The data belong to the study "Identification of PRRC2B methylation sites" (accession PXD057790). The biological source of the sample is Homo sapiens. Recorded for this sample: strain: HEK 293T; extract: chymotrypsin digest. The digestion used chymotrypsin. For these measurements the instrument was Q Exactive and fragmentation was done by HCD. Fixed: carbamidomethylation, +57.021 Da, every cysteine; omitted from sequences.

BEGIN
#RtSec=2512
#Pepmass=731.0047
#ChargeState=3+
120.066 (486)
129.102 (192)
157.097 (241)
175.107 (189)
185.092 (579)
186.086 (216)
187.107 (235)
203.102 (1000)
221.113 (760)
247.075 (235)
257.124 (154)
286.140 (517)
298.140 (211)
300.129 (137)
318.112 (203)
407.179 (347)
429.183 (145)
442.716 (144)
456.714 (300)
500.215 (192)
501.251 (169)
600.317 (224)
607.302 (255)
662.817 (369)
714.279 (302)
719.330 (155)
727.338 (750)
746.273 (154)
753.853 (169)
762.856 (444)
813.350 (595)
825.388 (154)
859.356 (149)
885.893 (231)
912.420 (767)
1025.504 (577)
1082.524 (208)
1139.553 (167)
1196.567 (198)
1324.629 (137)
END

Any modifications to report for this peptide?
None to report.

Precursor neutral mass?
By the relation M = (m/z − 1.00728) × 3, M is 2189.992 Da.

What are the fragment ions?
y1 at 120.066, y2 at 221.113, b2 at 185.092, b6 at 714.279, b7 at 813.350, b7²⁺ at 407.179, b8 at 912.420, b8²⁺ at 456.714, b9 at 1025.504, b10 at 1082.524, b11 at 1139.553, b12 at 1196.567, b13 at 1324.629, b13²⁺ at 662.817, b14²⁺ at 727.338, b15²⁺ at 762.856, b17²⁺ at 885.893, y2-H2O at 203.102, b15-H2O²⁺ at 753.853, a2 at 157.097, internal GQ at 186.086, internal MD at 247.075, internal GGGQ at 300.129, internal AMD at 318.112

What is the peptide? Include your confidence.
SPNYDHVVLGGGQEAMDVTTT [99%]

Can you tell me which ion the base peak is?
The m/z 203.102 peak is y2-H2O, meaning the last 2 residues (TT), charge 1+ after loss of water.